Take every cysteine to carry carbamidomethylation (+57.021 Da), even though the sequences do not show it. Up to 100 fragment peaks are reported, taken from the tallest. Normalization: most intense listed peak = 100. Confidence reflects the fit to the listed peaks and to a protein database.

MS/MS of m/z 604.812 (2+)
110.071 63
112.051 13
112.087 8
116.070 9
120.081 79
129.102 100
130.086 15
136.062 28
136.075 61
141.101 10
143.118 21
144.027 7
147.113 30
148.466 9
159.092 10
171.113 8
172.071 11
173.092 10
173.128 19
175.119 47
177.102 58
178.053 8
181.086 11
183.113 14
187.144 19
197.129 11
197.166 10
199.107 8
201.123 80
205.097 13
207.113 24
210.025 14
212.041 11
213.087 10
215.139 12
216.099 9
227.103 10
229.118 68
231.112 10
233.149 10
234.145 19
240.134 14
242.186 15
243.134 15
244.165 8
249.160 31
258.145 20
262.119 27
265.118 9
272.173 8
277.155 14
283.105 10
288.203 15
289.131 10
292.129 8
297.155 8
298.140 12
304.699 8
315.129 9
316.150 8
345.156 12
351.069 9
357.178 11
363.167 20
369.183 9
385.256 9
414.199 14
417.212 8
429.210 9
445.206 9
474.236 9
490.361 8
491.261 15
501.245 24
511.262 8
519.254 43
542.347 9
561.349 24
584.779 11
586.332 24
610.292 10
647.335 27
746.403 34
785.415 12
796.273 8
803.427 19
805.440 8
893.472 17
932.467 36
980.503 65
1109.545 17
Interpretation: VESFVQDAVSK
Estimated probability: 99%
Could also be: none in contention
Mods: none; Molecular formula: C53H85N13O19; Matched intensity: 36%; Cleavages seen: 7 of 10; Precursor neutral mass: 1207.609 Da
Interpreted peaks: 147.113 [y1], 234.145 [y2], 647.335 [y6], 746.403 [y7], 893.472 [y8], 980.503 [y9], 1109.545 [y10], 229.118 [b2], 316.150 [b3], 129.102 [y1-H2O], 130.086 [y1-NH3], 298.140 [b3-H2O], 445.206 [b4-H2O], 201.123 [a2], 240.134 [int(AVS-H2O)], 258.145 [int(AVS)], 315.129 [int(QDA)], 414.199 [int(VQDA)], 120.081 [F immonium]

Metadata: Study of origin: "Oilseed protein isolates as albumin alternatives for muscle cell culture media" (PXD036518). Recorded for this sample: organism: Brassica napus; material: rapeseed protein isolate; extract: alkaline extraction, acid precipitation, soluble at pH 7.2, ultrafiltration 3 kDa. The digest was prepared with trypsin. MS instrument: Orbitrap Exploris 480 | fragmentation: HCD.